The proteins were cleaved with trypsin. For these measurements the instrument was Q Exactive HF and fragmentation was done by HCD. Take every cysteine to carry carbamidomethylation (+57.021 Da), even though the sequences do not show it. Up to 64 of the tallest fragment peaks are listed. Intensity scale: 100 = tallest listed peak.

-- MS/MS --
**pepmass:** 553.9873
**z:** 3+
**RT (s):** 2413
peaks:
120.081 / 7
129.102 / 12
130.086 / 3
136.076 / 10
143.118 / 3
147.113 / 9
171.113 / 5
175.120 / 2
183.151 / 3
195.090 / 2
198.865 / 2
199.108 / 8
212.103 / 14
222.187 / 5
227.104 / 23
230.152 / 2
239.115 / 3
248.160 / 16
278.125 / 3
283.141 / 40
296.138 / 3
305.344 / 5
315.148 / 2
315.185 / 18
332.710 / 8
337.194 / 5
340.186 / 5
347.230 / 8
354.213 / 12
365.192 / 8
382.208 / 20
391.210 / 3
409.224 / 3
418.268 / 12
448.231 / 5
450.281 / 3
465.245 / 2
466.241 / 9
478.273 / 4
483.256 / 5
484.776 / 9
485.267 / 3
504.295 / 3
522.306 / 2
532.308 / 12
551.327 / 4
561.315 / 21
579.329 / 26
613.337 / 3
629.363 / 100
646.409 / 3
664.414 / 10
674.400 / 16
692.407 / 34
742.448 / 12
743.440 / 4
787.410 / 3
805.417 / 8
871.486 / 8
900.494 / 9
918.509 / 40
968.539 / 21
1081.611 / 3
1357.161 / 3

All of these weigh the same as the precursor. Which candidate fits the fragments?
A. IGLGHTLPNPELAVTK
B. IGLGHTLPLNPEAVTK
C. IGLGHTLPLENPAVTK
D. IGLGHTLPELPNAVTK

Option D. Matched fragment ions of the b and y series: 12 for A, 12 for B, 14 for C and 17 for D.

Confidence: almost certain, 99%
Interpreted peaks: 629.363: y6, 918.509: b9, 283.141: int. PNA, 692.407: b7, 579.329: b6, 227.104: int. PE, 968.539: y9, 561.315: b6-H2O, 382.208: int. PNAV, 315.185: y6^2, 674.400: b7-H2O, 248.160: y2, 212.103: int. PN, 532.308: y5, 418.268: y4, 742.448: y7, 129.102: y1-H2O, 664.414: a7, 484.776: y9^2, 900.494: b9-H2O, 147.113: y1, 199.108: int. PE-CO, 347.230: y3, 871.486: y8, 365.192: int. GLGH, 483.256: int. PNAVT, 171.113: b2, 340.186: int. LPE, 478.273: b5, 1081.611: y10, 278.125: int. GHT-H2O, 130.086: y1-NH3, 450.281: a5, 143.118: a2, 296.138: int. GHT, 239.115: int. HT, 613.337: b12-NH3^2, 230.152: y2-H2O